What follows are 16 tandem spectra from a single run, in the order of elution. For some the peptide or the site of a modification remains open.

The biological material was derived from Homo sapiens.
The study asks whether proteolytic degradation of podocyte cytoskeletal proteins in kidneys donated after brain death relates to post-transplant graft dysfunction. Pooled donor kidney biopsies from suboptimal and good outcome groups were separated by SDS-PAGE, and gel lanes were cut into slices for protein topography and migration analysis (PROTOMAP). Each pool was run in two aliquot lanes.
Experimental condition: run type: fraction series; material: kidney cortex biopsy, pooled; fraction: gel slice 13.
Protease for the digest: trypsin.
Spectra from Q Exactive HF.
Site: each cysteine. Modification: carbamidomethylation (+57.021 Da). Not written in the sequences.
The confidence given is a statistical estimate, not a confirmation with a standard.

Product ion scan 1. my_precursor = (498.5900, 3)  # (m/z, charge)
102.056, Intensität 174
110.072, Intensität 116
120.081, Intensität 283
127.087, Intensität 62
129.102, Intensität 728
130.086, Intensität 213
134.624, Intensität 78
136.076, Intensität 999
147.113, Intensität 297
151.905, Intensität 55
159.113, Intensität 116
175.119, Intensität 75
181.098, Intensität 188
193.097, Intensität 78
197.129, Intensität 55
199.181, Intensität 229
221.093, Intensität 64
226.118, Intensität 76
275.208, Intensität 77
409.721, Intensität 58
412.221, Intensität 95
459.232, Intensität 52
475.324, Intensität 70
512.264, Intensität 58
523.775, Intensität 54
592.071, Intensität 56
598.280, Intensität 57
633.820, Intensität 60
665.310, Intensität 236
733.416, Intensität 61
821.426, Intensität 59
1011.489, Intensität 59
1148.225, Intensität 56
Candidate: [Delta:H(2)C(2)]-QASVADYEETVKK
P(correct): 85%
Could also be: something else (15%)
Precursor mass error: +4.8 ppm
Ion assignments:
147.113  y1
275.208  y2
475.324  y4
733.416  y6
1011.489  y8
226.118  b2
412.221  b4
598.280  b6
129.102  y1-18
130.086  y1-17
665.310  b12-18(2+)
127.087  a1
102.056  imm. E
136.076  imm. Y

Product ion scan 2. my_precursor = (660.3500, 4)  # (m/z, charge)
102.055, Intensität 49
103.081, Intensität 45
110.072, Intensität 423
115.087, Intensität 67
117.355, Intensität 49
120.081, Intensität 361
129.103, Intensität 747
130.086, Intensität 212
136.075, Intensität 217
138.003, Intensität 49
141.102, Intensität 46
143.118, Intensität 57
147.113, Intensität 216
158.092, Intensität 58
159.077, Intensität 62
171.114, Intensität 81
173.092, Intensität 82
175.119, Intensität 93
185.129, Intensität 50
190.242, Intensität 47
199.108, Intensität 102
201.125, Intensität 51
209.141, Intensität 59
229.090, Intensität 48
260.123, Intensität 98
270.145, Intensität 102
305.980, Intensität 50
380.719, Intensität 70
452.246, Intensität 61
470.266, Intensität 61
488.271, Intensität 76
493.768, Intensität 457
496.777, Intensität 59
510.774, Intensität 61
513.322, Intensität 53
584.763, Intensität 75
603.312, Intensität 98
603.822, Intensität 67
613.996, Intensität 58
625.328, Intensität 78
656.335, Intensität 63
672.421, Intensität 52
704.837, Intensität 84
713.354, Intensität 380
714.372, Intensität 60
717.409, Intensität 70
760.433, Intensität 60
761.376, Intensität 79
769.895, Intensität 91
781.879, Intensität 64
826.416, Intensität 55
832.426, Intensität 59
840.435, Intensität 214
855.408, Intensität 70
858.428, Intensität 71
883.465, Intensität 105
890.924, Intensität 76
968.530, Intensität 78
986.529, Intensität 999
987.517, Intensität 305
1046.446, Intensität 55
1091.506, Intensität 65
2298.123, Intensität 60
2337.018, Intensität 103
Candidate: KINNWLNHANYGLIPEDRTQLK with an M+1 precursor
P(correct): 90%
Ion assignments:
147.113  y1
760.433  y6
380.719  y6(2+)
986.529  y8
493.768  y8(2+)
470.266  b4
510.774  b8(2+)
603.312  b10(2+)
713.354  b12(2+)
769.895  b13(2+)
129.103  y1-18
130.086  y1-17
968.530  y8-18
704.837  b12-17(2+)
761.376  b13-17(2+)
143.118  int. GL-28
171.114  int. GL
102.055  imm. E
110.072  imm. H
136.075  imm. Y

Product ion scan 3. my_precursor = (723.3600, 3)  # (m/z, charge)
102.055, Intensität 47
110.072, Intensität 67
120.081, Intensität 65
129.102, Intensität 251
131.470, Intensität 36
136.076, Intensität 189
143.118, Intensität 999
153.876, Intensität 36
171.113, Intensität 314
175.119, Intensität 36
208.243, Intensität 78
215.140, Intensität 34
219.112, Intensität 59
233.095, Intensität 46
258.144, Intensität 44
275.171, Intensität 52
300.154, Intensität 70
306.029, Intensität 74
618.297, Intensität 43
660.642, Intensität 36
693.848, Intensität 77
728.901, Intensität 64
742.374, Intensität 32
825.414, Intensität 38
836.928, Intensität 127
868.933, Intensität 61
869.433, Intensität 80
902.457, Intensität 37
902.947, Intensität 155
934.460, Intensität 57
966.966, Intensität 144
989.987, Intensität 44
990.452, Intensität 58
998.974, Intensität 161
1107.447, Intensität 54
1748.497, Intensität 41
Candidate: GIEMSEVRLNLDKM[Oxidation]MEQK with an M+1 precursor
P(correct): 60%
Could also be: GIEMSEVRLNLDKMM[Oxidation]EQK with an M+1 precursor (25%)
These differ only in where the modification sits.
Ion assignments for the first candidate:
275.171  y2
825.414  y13(2+)
868.933  y14(2+)
934.460  y15(2+)
998.974  y16(2+)
171.113  b2
300.154  b3
902.457  b8
129.102  y1-18
258.144  y2-17
989.987  y16-18(2+)
990.452  y16-17(2+)
143.118  a2
102.055  imm. E
869.433  y14(2+) isotope

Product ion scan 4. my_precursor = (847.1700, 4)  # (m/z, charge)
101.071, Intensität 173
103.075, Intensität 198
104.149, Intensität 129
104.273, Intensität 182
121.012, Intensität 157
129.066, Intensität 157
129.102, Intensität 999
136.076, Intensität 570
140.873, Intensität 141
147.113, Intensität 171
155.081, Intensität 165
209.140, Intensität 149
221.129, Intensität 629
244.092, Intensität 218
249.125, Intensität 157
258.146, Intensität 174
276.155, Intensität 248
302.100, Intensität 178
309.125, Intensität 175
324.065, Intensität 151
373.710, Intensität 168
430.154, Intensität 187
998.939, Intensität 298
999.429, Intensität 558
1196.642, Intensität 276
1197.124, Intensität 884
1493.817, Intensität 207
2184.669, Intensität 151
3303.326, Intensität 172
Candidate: GADDAMESSKPGPVQVVLVQKDQHSFELDEK with an M+2 precursor
P(correct): 40%
Could also be: GADDAMESSKPGPVQVVLVQKDQ[Deamidated]HSFELDEK with an M+1 precursor (5%); GADDAMESSKPGPVQ[Deamidated]VVLVQKDQHSFELDEK with an M+1 precursor (5%); GADDAMESSKPGPVQVVLVQ[Deamidated]KDQHSFELDEK with an M+1 precursor (5%); something else (45%)
The extra dalton could be deamidation or an isotope peak.
Ion assignments for the first candidate:
147.113  y1
276.155  y2
1196.642  y21(2+)
129.066  b2
244.092  b3
430.154  b5
129.102  y1-18
258.146  y2-18
101.071  a2

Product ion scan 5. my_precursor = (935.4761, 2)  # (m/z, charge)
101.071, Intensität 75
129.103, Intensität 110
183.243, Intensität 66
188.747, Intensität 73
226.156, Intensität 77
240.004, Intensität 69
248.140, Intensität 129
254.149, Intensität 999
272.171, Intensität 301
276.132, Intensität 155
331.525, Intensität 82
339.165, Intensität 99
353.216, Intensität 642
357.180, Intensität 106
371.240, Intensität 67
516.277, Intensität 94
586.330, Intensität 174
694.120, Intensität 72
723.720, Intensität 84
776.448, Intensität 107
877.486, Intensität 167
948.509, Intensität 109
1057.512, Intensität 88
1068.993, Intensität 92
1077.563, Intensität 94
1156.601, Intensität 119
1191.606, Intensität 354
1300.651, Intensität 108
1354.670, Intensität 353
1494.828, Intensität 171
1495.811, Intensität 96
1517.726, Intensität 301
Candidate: [Delta:H(2)C(2)]-INVYYNEATGGKYVPR
P(correct): 85%
Could also be: something else (15%)
Precursor mass error: -2.4 ppm
Ion assignments:
272.171  y2
371.240  y3
776.448  y7
877.486  y8
948.509  y9
1077.563  y10
1191.606  y11
1354.670  y12
1517.726  y13
254.149  b2
353.216  b3
516.277  b4
226.156  a2

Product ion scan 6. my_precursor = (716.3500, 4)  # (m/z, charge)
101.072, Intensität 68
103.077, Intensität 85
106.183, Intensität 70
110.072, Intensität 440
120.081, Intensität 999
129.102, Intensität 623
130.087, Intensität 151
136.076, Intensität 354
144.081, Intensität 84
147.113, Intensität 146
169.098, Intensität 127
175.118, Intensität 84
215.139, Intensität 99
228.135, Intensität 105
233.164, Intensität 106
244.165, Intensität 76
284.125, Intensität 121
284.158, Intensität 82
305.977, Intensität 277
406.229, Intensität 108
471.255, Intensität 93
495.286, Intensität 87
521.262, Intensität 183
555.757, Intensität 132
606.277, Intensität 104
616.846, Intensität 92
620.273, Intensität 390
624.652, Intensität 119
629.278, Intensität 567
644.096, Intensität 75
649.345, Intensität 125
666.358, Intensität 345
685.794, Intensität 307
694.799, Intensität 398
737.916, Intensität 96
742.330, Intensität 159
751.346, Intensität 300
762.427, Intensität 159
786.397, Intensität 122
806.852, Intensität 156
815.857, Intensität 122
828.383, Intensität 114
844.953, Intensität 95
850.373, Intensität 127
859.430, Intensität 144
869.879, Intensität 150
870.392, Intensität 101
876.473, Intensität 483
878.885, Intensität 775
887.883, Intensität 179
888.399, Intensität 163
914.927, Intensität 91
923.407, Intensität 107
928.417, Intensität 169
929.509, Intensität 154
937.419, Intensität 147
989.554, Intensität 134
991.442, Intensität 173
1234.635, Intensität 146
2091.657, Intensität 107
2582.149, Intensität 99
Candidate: [Acetyl]-TREGNDLYHEMIESGVINLKDATSK
P(correct): 45%
Could also be: something else (55%)
Ion assignments:
147.113  y1
406.229  y4
521.262  y5
649.345  y6
762.427  y7
876.473  y8
989.554  y9
495.286  y9(2+)
616.846  y12(2+)
737.916  y14(2+)
624.652  y17(3+)
828.383  b7
991.442  b8
629.278  b10(2+)
694.799  b11(2+)
751.346  b12(2+)
815.857  b13(2+)
887.883  b15(2+)
937.419  b16(2+)
129.102  y1-18
130.087  y1-17
859.430  y16-17(2+)
555.757  b9-18(2+)
620.273  b10-18(2+)
685.794  b11-18(2+)
742.330  b12-18(2+)
806.852  b13-18(2+)
850.373  b14-18(2+)
878.885  b15-18(2+)
928.417  b16-18(2+)
228.135  int. IN
471.255  int. NLKD
110.072  imm. H
136.076  imm. Y

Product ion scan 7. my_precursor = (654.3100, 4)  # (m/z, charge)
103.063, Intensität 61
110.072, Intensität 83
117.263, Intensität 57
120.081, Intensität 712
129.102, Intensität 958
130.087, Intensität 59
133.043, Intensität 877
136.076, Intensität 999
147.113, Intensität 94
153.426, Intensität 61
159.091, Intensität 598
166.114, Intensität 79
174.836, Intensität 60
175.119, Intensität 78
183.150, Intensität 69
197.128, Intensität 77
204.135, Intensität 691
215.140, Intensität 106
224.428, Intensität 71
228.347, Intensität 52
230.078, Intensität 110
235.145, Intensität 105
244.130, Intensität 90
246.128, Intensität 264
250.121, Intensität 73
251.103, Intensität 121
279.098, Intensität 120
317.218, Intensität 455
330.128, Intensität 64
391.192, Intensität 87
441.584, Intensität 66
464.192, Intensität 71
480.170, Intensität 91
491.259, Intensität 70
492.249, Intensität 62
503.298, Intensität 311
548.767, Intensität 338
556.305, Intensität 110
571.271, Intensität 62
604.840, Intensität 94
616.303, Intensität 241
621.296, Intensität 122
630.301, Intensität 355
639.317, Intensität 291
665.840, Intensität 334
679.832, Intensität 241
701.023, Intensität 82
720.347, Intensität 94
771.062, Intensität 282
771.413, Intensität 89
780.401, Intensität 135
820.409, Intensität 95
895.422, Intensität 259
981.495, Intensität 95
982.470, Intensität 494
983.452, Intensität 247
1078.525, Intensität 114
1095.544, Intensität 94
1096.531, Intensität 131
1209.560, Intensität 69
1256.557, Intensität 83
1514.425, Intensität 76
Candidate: KDTFFKDVDYVCISDNYWLGK with an M+1 precursor
P(correct): 90%
Ion assignments:
147.113  y1
204.135  y2
317.218  y3
503.298  y4
780.401  y6
895.422  y7
982.470  y8
1095.544  y9
244.130  b2
492.249  b4
639.317  b5
981.495  b8
491.259  b8(2+)
1096.531  b9
548.767  b9(2+)
630.301  b10(2+)
679.832  b11(2+)
129.102  y1-18
130.087  y1-17
621.296  b5-18
1078.525  b9-18
230.078  int. DN
251.103  int. DY-28
279.098  int. DY
330.128  int. DVD
464.192  int. NYW
480.170  int. SDNY
120.081  imm. F
133.043  imm. C(cam)
136.076  imm. Y
159.091  imm. W

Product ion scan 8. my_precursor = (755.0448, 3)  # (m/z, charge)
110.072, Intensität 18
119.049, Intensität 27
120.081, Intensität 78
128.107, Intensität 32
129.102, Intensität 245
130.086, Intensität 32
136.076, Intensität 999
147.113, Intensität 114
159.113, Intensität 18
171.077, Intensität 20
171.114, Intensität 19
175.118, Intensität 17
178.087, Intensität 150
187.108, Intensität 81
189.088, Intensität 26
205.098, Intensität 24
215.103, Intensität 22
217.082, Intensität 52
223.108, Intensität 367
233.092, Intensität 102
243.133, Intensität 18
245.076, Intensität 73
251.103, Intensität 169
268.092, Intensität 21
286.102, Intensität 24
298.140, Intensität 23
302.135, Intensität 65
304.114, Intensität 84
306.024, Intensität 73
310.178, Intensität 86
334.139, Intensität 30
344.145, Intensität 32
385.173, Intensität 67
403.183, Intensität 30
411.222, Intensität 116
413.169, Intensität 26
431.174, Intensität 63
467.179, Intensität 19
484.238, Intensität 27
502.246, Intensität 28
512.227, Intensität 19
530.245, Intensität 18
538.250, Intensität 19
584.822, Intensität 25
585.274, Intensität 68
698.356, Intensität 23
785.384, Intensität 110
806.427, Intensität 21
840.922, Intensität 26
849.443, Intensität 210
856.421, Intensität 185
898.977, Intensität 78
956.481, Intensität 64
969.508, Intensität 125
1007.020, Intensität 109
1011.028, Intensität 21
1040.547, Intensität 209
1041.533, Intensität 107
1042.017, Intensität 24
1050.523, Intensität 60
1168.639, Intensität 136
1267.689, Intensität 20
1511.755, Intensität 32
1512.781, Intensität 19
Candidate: unknown

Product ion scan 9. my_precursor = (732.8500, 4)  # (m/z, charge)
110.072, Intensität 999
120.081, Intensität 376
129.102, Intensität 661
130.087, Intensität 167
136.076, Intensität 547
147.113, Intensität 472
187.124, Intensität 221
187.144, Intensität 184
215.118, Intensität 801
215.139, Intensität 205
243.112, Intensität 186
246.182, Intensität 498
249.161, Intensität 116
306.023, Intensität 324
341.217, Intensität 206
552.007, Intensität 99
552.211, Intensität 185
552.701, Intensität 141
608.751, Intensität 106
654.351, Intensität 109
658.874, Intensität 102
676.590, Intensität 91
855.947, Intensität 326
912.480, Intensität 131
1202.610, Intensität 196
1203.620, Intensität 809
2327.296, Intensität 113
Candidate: CDTYATEFDLEAEEYVPLPKGDVHK with an M+2 precursor
P(correct): 60%
Could also be: something else (40%)
Ion assignments:
147.113  y1
855.947  y15(2+)
912.480  y16(2+)
129.102  y1-18
130.087  y1-17
110.072  imm. H
120.081  imm. F
136.076  imm. Y

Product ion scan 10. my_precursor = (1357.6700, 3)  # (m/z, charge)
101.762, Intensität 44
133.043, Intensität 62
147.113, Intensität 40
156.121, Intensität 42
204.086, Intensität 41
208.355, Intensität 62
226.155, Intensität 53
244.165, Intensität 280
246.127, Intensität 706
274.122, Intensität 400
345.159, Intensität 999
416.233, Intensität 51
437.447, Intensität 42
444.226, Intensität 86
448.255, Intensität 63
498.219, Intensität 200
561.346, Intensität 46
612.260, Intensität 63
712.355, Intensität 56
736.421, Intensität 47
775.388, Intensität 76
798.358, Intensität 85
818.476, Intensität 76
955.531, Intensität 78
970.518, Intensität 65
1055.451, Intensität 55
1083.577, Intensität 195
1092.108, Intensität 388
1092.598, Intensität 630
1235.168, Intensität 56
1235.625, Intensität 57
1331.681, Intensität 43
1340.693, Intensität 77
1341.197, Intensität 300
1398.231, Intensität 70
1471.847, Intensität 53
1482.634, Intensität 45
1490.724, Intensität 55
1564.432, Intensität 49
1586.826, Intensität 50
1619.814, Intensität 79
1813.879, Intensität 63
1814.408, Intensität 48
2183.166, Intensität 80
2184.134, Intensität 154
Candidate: CIAVGESDGSIWN[Deamidated]PDGIDPKELEDFKLQHGSILGFPK with an M+1 precursor
P(correct): 70%
Could also be: CIAVGESDGSIWNPDGIDPKELEDFKLQ[Deamidated]HGSILGFPK with an M+1 precursor (15%); something else (15%)
Ion assignments for the first candidate:
147.113  y1
244.165  y2
448.255  y4
561.346  y5
818.476  y8
955.531  y9
1083.577  y10
1471.847  y13
736.421  y13(2+)
2183.166  y19
1092.108  y19(2+)
1340.693  y24(2+)
1398.231  y25(2+)
1619.814  y29(2+)
1813.879  y33(2+)
274.122  b2
345.159  b3
444.226  b4
226.155  y2-18
970.518  y17-18(2+)
1331.681  y24-18(2+)
133.043  a1
246.127  a2
416.233  a4
498.219  int. PDGID
712.355  int. PKELED
1341.197  y24(2+) isotope

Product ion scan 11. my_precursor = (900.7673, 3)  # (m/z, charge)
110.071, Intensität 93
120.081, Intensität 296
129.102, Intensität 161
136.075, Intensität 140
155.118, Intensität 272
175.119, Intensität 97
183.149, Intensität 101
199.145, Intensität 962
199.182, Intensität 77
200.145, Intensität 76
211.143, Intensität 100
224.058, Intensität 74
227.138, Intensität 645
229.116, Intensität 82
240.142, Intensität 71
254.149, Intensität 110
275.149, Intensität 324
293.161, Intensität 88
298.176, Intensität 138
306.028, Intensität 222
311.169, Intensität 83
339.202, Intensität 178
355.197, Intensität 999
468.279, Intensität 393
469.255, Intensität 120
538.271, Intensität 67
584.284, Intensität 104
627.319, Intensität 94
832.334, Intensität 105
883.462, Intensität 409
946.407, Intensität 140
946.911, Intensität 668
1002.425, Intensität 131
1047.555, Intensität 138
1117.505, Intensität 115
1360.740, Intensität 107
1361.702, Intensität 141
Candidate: [Delta:H(2)C(2)]-TVAGIIVEPIQSEGGDNHASDDFFR
P(correct): 40%
Could also be: something else (60%)
Ion assignments:
175.119  y1
469.255  y3
584.284  y4
946.407  y17(2+)
227.138  b2
298.176  b3
355.197  b4
468.279  b5
832.334  y15-18(2+)
1002.425  y18-17(2+)
199.145  a2
183.149  int. PI-28
211.143  int. PI
339.202  int. PIQ
110.071  imm. H
120.081  imm. F

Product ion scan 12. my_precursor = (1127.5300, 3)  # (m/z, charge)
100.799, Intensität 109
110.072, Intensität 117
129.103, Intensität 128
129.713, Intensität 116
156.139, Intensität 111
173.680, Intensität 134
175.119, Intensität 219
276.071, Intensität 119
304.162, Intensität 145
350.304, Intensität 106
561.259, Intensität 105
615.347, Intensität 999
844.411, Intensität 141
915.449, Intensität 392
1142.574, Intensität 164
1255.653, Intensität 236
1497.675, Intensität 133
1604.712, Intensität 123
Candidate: FFKSDFEQN[Deamidated]GTMGNVCLFLNLANDPTIER with an M+2 precursor
P(correct): 65%
Could also be: FFKSDFEQNGTMGN[Deamidated]VCLFLNLANDPTIER with an M+2 precursor (15%); FFKSDFEQNGTMGNVCLFLNLANDPTIER with an M+3 precursor (5%); something else (15%)
The extra dalton could be deamidation or an isotope peak.
Ion assignments for the first candidate:
175.119  y1
304.162  y2
615.347  y5
844.411  y7
915.449  y8
1142.574  y10
1255.653  y11

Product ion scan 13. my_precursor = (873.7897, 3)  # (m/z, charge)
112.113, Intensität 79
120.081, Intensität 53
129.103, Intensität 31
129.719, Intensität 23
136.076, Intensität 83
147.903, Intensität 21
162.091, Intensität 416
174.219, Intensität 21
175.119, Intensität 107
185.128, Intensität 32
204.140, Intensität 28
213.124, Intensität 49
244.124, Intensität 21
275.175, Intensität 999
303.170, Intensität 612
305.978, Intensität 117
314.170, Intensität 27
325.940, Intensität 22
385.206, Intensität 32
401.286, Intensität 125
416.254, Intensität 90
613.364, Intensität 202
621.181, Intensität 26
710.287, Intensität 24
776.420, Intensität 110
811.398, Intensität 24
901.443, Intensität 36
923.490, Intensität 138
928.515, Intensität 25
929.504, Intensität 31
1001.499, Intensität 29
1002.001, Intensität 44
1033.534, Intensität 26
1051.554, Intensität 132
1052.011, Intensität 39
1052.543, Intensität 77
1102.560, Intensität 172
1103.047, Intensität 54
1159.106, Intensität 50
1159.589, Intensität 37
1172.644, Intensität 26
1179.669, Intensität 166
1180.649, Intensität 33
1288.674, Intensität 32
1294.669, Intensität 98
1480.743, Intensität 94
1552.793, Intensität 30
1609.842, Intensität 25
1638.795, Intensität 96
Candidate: [Delta:H(2)C(2)]-LYITTSLYSAWDKQFYPDLIR
P(correct): 80%
Could also be: something else (20%)
Ion assignments:
175.119  y1
401.286  y3
613.364  y5
776.420  y6
923.490  y7
1051.554  y8
1179.669  y9
1294.669  y10
1480.743  y11
1638.795  y13
901.443  y14(2+)
1001.499  y16(2+)
1052.011  y17(2+)
1102.560  y18(2+)
1159.106  y19(2+)
303.170  b2
416.254  b3
1052.543  b17(2+)
1033.534  y8-18
811.398  y13-17(2+)
112.113  a1
275.175  a2
120.081  imm. F
136.076  imm. Y
1002.001  y16(2+) isotope

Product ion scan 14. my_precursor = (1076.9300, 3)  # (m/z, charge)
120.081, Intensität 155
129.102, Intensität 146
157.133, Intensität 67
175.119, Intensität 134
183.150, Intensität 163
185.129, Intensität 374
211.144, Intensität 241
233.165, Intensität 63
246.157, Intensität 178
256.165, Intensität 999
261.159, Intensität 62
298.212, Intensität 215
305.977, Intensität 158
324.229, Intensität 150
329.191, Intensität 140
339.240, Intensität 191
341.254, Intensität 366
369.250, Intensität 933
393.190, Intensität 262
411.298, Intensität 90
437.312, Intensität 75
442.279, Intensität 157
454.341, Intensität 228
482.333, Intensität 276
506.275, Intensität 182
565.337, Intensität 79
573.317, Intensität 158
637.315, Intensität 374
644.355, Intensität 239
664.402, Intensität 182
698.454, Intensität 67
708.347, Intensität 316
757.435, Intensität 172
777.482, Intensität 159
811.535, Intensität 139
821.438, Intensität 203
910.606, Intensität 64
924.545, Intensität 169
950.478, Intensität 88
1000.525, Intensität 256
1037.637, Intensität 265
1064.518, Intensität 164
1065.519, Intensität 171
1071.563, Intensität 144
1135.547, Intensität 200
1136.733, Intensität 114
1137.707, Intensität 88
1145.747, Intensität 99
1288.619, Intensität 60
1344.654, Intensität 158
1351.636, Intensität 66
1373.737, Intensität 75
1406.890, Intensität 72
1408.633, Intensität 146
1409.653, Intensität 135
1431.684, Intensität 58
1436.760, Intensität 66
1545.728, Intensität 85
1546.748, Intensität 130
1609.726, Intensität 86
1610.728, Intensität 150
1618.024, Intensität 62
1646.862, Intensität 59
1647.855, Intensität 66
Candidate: LAALLPEPLKVIFLVNSGSEANELAMLM[Oxidation]AR with an M+2 precursor
P(correct): 95%
Ion assignments:
175.119  y1
246.157  y2
393.190  y3
506.275  y4
637.315  y5
708.347  y6
821.438  y7
950.478  y8
1064.518  y9
1135.547  y10
1351.636  y12
1408.633  y13
1609.726  y15
185.129  b2
256.165  b3
369.250  b4
482.333  b5
1145.747  b11
1618.024  b15
329.191  y3-64
442.279  y4-64
573.317  y5-64
644.355  y6-64
757.435  y7-64
1000.525  y9-64
1071.563  y10-64
1344.654  y13-64
1431.684  y14-64
1545.728  y15-64
157.133  a2
341.254  a4
454.341  a5
183.150  int. LP-28
211.144  int. LP
233.165  int. IF-28
261.159  int. IF
298.212  int. ALL
324.229  int. LLP
339.240  int. PLK
565.337  int. PEPLK
664.402  int. PEPLKV
698.454  int. PLKVIF
120.081  imm. F
1065.519  y9 isotope
1610.728  y15 isotope

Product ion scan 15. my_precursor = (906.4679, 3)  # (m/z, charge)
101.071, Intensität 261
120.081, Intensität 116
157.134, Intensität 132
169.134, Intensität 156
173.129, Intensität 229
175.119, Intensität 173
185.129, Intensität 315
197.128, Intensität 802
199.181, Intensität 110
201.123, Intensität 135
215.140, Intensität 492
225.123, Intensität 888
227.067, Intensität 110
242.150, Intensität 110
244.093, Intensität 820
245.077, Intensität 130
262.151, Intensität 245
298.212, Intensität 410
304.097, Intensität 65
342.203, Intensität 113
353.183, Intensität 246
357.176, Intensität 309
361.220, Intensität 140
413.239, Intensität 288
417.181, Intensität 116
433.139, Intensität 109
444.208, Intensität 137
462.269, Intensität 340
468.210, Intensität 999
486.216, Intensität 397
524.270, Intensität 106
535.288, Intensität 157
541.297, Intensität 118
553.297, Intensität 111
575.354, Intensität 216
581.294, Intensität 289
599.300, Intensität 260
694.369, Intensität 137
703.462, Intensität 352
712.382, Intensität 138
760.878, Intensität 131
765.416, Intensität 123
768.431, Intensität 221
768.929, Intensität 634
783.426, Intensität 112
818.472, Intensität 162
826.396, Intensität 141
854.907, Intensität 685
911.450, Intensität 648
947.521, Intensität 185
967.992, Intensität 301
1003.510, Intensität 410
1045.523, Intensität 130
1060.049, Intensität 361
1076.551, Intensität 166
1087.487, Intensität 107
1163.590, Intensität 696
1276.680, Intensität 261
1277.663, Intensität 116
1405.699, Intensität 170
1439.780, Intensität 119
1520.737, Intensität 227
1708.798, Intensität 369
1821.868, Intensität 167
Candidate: [Acetyl]-SLQDIIAILGMDELSEEDKLTVSR
P(correct): 35%
Could also be: something else (65%)
Ion assignments:
175.119  y1
262.151  y2
361.220  y3
462.269  y4
575.354  y5
818.472  y7
947.521  y8
1076.551  y9
1163.590  y10
1276.680  y11
1405.699  y12
1520.737  y13
760.878  y13(2+)
826.396  y14(2+)
1708.798  y15
854.907  y15(2+)
1821.868  y16
911.450  y16(2+)
967.992  y17(2+)
1003.510  y18(2+)
1060.049  y19(2+)
486.216  b4
599.300  b5
712.382  b6
783.426  b7
225.123  b2-18
353.183  b3-18
468.210  b4-18
581.294  b5-18
694.369  b6-18
765.416  b7-18
215.140  a2
157.134  int. IA-28
173.129  int. LS-28
185.129  int. IA
201.123  int. LS
227.067  int. DE-18
242.150  int. LQ
244.093  int. QD
245.077  int. DE
298.212  int. IIA
304.097  int. GMD
342.203  int. DII
357.176  int. LQD
413.239  int. DIIA
417.181  int. LGMD
433.139  int. GMDE
101.071  imm. Q

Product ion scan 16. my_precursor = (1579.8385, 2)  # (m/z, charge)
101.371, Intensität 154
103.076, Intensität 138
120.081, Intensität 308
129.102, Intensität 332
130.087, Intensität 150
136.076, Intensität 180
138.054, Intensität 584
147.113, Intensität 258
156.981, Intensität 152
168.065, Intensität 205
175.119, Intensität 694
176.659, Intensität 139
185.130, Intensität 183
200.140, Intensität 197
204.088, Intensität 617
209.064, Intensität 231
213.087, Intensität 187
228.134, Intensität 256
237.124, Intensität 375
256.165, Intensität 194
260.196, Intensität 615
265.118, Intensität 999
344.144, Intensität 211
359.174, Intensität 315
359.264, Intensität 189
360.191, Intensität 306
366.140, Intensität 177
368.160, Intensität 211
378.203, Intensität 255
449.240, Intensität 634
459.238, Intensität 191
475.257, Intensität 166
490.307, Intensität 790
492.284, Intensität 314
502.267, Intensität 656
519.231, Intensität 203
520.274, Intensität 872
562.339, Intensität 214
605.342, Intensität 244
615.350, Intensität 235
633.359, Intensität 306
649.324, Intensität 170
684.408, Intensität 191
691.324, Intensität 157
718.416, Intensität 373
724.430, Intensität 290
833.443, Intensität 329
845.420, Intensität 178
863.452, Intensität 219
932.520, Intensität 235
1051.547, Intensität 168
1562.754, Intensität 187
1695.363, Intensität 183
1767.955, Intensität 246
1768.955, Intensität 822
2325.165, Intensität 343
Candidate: TYLAALETLDN[Deamidated]GKPYVISYLVDLDMVLK
P(correct): 55%
Could also be: TYLAALETLDNGKPYVISYLVDLDMVLK with an M+1 precursor (35%)
The extra dalton could be deamidation or an isotope peak.
Ion assignments for the first candidate:
147.113  y1
260.196  y2
359.264  y3
490.307  y4
605.342  y5
718.416  y6
833.443  y7
932.520  y8
1767.955  y15
265.118  b2
378.203  b3
449.240  b4
520.274  b5
633.359  b6
863.452  b8
129.102  y1-18
130.087  y1-17
360.191  b3-18
502.267  b5-18
615.350  b6-18
237.124  a2
492.284  a5
185.130  int. LA
256.165  int. LAA
344.144  int. LDN[Deamidated]
136.076  imm. Y